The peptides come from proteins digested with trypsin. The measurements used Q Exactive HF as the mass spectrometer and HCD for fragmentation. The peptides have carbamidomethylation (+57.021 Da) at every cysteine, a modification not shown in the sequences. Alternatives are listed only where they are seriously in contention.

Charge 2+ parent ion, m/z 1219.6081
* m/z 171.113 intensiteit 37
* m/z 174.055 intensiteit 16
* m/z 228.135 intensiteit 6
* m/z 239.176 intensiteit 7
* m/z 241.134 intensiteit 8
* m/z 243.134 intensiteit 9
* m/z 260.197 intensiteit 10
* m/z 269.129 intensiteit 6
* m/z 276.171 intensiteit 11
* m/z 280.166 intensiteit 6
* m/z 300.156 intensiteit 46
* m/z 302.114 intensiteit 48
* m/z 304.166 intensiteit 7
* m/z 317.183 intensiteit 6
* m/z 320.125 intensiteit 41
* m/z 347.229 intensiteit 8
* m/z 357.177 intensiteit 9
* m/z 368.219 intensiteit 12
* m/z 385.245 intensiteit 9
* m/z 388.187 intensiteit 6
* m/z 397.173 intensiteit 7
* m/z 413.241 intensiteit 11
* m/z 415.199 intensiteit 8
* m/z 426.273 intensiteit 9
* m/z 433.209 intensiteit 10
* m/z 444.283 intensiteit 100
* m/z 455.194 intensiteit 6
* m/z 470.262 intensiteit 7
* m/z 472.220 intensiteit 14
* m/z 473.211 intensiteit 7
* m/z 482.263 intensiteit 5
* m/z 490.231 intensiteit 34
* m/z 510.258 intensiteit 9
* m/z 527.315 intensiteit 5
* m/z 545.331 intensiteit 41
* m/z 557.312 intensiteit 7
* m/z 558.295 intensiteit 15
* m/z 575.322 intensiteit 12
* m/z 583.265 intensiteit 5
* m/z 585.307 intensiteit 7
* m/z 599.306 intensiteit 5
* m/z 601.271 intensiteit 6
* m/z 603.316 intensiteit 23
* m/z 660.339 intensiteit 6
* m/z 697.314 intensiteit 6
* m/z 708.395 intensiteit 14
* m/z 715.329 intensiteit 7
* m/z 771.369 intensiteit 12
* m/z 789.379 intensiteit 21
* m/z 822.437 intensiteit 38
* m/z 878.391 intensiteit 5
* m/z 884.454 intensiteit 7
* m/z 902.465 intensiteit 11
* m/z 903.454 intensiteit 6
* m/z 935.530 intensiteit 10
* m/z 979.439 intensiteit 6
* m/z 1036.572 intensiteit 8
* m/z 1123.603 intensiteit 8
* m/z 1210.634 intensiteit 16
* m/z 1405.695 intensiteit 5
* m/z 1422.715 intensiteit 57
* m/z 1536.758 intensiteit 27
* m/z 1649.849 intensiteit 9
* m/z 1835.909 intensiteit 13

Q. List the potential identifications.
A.
- GLEW[+3.9949]IGEINPDSSTINYTPSLK (90%)

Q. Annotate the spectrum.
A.
* 444.283 = y(4)
* 1422.715 = y(13)
* 302.114 = internal EW[+3.9949]-H2O
* 300.156 = b(3)
* 320.125 = internal EW[+3.9949]
* 545.331 = y(5)
* 822.437 = y(7)
* 171.113 = b(2)
* 490.231 = b(4)
* 1536.758 = y(14)
* 603.316 = b(5)
* 789.379 = b(7)
* 1210.634 = y(11)
* 708.395 = y(6)
* 472.220 = b(4)-H2O
* 1835.909 = y(17)
* 575.322 = a(5)
* 771.369 = b(7)-H2O
* 413.241 = internal IGEI
* 276.171 = internal W[+3.9949]I-CO
* 902.465 = b(8)
* 433.209 = internal LEW[+3.9949]
* 935.530 = y(8)
* 260.197 = y(2)
* 357.177 = internal EIN
* 1649.849 = y(15)
* 243.134 = internal LE
* 426.273 = y(4)-H2O
* 415.199 = internal LEW[+3.9949]-H2O
* 347.229 = y(3)
* 1036.572 = y(9)
* 1123.603 = y(10)
* 304.166 = internal W[+3.9949]I
* 585.307 = b(5)-H2O
* 884.454 = b(8)-H2O
* 660.339 = b(6)
* 228.135 = internal IN
* 1405.695 = y(13)-NH3
* 527.315 = y(5)-H2O

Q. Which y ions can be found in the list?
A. y2, y3, y4, y5, y6, y7, y8, y9, y10, y11, y13, y14, y15 and y17.